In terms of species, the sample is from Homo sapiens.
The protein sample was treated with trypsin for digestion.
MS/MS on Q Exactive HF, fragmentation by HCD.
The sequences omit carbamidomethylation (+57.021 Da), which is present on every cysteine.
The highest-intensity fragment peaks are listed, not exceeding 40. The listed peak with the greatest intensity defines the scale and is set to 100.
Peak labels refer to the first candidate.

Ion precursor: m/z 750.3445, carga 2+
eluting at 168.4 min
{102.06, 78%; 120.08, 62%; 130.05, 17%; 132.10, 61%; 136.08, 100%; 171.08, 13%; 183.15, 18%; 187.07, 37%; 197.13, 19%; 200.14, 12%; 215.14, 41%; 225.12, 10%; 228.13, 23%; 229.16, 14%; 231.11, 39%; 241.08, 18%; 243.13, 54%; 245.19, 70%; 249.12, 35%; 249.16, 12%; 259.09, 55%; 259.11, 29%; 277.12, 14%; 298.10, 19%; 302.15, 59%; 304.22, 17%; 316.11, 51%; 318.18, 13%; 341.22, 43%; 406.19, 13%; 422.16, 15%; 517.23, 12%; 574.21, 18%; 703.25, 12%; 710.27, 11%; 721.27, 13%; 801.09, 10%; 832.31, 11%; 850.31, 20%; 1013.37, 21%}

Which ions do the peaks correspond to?
y1+ +L = 132.10 | y2+ +I = 245.19 | b2+ +EF = 277.12 | b6+ = 721.27 | b7+ +E = 850.31 | b8+ +Y = 1013.37 | b2-H2O+ = 259.11 | b5-H2O+ = 574.21 | b6-H2O+ = 703.25 | b7-H2O+ = 832.31 | a1+ = 102.06 | a2+ = 249.12 | EG internal = 187.07 | LE-CO internal = 215.14 | LE-H2O internal = 225.12 | EE-H2O internal = 241.08 | LE internal = 243.13 | EE internal = 259.09 | EGE-H2O internal = 298.10 | EGE internal = 316.11 | EYL internal = 406.19 | EEY internal = 422.16 | Imm-F = 120.08 | Imm-Y = 136.08

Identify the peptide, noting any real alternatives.
1) EFEGEEEYLEIL 99%

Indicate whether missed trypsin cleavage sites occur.
It has none.

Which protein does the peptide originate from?
Limbic system-associated membrane protein (LSAMP, Q13449), residues 174 to 185.

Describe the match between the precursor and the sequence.
A theoretical m/z of 750.3430 puts the error at +1.9 ppm.